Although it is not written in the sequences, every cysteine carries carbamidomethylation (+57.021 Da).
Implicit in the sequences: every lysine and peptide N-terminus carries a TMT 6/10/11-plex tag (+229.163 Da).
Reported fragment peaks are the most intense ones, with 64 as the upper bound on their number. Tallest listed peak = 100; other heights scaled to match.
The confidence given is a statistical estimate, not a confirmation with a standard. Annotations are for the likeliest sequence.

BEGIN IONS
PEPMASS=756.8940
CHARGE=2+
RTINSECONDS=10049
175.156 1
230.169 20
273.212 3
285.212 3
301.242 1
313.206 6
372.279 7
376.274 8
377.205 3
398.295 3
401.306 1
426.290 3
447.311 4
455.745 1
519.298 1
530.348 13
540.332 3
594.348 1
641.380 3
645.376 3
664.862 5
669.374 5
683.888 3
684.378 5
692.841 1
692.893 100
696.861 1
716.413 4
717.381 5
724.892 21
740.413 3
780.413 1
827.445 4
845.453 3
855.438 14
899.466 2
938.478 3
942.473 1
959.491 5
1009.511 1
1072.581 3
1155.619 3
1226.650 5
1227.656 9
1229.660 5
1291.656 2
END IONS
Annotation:
y1+ +K	376.274
y2+ +A	447.311
y3+ +M(ox)	594.348
y5+ +AD	780.413
b1+ +M(ox)	377.205
y3-CH4SO+	530.348
y4-CH4SO+	645.376
y5-CH4SO+	716.413
y6-CH4SO+	845.453
y7-CH4SO+	959.491
y8-CH4SO+	1072.581
b2-CH4SO+	426.290
b3-CH4SO+	540.332
b4-CH4SO+	669.374
b5-CH4SO+	740.413
b6-CH4SO+	855.438
precursor-CH4SO++	724.892
tag ion	230.169
Matches:
#1 M(ox)INEADM(ox)AK - 90%
PTMs: oxidation on M1 and oxidation on M7
Elemental formula: C57[13C]8H111N13[15N]2O21S2
Precursor error: +0.3 ppm
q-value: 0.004
Stretches of unproven order: I2-E4, A5-D6

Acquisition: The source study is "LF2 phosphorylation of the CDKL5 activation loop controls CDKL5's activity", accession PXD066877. Sample species: Chlamydomonas reinhardtii. Recorded for this sample: method: TMT 6-plex, Q Exactive Plus. The proteins underwent trypsin digestion. Method used for fragmentation: HCD.